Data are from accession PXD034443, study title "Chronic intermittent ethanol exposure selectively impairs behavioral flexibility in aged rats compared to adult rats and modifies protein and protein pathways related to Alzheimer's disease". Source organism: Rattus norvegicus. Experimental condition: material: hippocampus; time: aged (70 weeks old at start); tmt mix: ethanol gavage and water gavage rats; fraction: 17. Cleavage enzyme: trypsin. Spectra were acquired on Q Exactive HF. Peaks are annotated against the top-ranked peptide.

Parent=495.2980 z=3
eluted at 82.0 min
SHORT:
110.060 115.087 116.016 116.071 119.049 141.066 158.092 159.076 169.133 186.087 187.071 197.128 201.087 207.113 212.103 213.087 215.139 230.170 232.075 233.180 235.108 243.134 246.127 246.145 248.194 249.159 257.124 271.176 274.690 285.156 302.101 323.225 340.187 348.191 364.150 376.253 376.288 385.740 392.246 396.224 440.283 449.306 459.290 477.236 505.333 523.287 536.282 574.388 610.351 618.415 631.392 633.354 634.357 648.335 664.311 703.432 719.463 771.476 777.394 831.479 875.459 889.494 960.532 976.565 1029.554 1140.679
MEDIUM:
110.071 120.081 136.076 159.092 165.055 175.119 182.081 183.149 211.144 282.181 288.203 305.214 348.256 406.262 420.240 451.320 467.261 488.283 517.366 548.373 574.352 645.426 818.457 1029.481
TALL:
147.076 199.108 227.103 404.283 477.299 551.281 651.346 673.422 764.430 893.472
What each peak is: 147.076 -> y1 +Q; 246.145 -> y2 +V; 406.262 -> b1 +(tmtpro)-T; 477.299 -> b2 +A; 574.352 -> b3 +P; 673.422 -> b4 +V; 459.290 -> b2-H2O; 449.306 -> a2; 645.426 -> a4; 305.214 -> intact tag
Peptide call: (tmtpro)-TAPVPLANAVVQ
Probability correct: 0.95
Mods: a TMTpro tag on the N-terminus
Molecular formula: C61[13C]7H115N15[15N]2O19
Calculated mass: 1482.8731 Da
Precursor mass error: -0.6 ppm
Intensity explained: 20%
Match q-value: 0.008
Source protein: MYG1 exonuclease (Myg1, Q641W2)
Position in protein: 370-381
Organism: Rattus norvegicus